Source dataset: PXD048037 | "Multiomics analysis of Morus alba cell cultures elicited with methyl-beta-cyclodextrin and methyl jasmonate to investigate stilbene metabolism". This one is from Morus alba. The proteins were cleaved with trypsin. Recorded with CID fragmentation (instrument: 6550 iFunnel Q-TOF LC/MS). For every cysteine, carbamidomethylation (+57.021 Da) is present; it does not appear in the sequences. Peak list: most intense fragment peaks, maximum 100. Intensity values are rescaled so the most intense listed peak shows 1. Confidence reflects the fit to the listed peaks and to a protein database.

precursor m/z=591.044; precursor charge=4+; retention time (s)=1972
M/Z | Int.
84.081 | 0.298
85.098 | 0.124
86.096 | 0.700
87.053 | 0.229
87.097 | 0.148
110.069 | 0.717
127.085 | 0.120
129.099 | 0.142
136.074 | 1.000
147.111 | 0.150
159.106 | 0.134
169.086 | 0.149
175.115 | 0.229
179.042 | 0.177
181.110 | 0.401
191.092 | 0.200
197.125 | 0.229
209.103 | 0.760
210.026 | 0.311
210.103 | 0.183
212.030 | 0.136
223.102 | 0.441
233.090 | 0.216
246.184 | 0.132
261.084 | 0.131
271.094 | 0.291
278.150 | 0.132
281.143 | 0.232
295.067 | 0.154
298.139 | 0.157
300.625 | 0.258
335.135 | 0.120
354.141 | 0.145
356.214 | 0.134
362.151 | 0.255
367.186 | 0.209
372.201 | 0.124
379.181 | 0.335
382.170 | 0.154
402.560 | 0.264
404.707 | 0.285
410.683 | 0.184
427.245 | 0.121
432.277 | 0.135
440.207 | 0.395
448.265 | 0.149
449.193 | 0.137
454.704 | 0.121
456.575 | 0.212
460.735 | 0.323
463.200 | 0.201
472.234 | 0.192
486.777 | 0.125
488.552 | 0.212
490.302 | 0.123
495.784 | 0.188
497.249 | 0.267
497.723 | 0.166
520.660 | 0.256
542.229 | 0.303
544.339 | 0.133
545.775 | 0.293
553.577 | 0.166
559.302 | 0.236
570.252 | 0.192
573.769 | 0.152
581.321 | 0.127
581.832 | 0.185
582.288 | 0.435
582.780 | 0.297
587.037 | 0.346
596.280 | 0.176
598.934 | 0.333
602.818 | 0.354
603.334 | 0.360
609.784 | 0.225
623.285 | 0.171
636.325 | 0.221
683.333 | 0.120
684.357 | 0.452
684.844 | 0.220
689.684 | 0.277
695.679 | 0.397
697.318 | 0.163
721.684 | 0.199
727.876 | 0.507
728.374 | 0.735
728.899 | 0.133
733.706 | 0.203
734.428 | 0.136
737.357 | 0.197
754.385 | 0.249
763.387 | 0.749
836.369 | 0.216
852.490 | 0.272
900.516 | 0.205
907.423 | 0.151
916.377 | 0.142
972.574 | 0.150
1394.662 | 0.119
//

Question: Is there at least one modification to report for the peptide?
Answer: No, there is none to report.

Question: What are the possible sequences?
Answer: YNSKDDLASYSQHPSHVSVVK
Reliability: 0.99
Close rivals: none

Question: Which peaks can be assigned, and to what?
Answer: 84.08 = K-NH3 immonium | 86.10 = L/I immonium | 110.07 = H immonium | 136.07 = Y immonium | 147.11 = y1 | 246.18 = y2 | 261.08 = b2-NH3 | 362.15 = b6²⁺ | 432.28 = y4 | 456.58 = y12³⁺ | 472.23 = internal KDDL | 497.72 = b9²⁺ | 559.30 = y10²⁺ | 570.25 = b10-H2O²⁺ | 602.82 = y11²⁺ | 684.36 = y12²⁺ | 727.88 = y13²⁺ | 728.37 = y13²⁺ iso1 | 754.39 = y14-H2O²⁺ | 763.39 = y14²⁺ | 836.37 = b7 | 852.49 = y8 | 907.42 = b8

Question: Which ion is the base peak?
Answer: mz=136.074; ion=Y immonium; description=the immonium ion of tyrosine